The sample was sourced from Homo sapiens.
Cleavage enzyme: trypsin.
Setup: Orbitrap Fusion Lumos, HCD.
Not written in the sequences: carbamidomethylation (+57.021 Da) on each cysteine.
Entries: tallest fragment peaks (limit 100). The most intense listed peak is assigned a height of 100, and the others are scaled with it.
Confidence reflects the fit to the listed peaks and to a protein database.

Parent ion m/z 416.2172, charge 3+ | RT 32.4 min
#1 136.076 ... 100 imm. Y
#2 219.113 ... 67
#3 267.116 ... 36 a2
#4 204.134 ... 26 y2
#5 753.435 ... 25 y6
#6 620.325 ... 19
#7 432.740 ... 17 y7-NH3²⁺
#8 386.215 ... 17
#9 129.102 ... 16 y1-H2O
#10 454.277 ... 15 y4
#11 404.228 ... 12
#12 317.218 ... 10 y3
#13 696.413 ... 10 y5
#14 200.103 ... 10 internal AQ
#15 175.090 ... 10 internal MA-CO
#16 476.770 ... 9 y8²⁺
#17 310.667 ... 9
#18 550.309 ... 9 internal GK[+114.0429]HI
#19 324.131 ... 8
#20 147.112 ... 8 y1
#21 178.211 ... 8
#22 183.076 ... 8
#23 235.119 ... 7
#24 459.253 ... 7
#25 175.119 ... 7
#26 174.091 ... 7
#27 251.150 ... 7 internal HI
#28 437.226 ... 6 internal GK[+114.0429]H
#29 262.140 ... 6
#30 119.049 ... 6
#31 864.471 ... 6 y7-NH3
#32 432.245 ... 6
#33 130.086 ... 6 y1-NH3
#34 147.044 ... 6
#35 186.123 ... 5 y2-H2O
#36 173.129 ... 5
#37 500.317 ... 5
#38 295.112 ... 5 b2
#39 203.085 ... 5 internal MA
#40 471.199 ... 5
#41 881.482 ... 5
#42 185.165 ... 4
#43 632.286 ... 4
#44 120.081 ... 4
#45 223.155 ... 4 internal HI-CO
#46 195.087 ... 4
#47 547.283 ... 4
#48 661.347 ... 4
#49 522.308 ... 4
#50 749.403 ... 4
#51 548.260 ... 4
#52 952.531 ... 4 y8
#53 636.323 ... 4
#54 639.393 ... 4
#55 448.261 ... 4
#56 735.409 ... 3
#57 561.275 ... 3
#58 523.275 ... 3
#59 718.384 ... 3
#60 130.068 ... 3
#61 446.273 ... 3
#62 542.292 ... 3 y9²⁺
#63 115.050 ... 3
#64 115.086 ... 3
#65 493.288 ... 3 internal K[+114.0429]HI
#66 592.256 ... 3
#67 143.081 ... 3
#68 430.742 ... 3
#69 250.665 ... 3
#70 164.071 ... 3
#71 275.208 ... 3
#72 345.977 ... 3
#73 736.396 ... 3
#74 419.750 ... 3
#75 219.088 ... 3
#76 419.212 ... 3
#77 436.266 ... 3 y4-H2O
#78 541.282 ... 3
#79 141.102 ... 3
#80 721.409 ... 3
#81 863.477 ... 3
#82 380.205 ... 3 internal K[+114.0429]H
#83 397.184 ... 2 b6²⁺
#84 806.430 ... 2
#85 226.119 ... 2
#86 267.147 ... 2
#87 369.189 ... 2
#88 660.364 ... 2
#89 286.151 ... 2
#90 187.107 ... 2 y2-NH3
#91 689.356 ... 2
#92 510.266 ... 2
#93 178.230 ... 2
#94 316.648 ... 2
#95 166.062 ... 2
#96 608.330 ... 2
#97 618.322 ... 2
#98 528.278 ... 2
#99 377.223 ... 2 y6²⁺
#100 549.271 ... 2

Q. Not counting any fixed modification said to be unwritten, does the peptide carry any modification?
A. Yep: a diglycine remnant of ubiquitin on K6.

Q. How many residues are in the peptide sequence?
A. 10 residues in total.

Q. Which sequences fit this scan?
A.
#1 YMAQGK[+114.0429]HIGK (99%)

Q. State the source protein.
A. Fatty acid synthase (FASN, P49327), residues 1842 to 1851.

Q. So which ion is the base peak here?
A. The ion observed at m/z 136.076 is imm. Y. It represents the immonium ion of tyrosine.